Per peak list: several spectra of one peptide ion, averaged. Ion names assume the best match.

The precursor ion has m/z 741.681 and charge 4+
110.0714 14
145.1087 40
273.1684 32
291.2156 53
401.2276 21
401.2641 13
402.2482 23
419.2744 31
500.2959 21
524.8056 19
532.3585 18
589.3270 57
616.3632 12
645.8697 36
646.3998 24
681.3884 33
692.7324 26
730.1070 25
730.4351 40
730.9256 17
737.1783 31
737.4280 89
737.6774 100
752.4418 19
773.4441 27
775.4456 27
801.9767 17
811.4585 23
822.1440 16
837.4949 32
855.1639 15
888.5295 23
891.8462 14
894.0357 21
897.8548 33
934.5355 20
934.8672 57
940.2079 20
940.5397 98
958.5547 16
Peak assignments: 291.2156 (y1 +K(itraq4)), 419.2744 (y2 +Q), 532.3585 (y3 +I), 646.3998 (y4 +N), 775.4456 (y5 +E), 888.5295 (y6 +L), 752.4418 (y10^2+), 801.9767 (y11^2+ +V), 837.4949 (y12^2+ +A), 894.0357 (y13^2+ +L), 958.5547 (y14^2+ +E), 730.1070 (y15^3+ +K(itraq4)), 822.1440 (y17^3+ +FE), 855.1639 (y18^3+ +V), 897.8548 (y19^3+ +Q), 273.1684 (b1 +(itraq4)-Q), 401.2276 (b2 +Q), 500.2959 (b3 +V), 524.8056 (b6^2+ +FEK(itraq4)), 589.3270 (b7^2+ +E), 645.8697 (b8^2+ +L), 681.3884 (b9^2+ +A), 730.9256 (b10^2+ +V), 616.3632 (b12^3+ +NK(itraq4)), 692.7324 (b14^3+ +TQ), 730.4351 (b15^3+ +L), 773.4441 (b16^3+ +E), 811.4585 (b17^3+ +N), 891.8462 (b19^3+ +IQ), 401.2641 (y2-18), 402.2482 (y2-17), 737.1783 (p-18^4+), 737.4280 (p-17^4+), 145.1087 (intact tag), 737.6774 (p-17^4+ iso1)
Call: (itraq4)-QQVFEK(itraq4)ELAVNK(itraq4)TQLENIQK(itraq4) 0.99
Modified residues: an iTRAQ 4-plex tag on the N-terminus, an iTRAQ 4-plex tag on K6, an iTRAQ 4-plex tag on K12 and an iTRAQ 4-plex tag on K20
Molecular formula: C121[13C]12H223N33[15N]4O38

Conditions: Sample source (organism): Plasmodium falciparum. Dissociation method: HCD.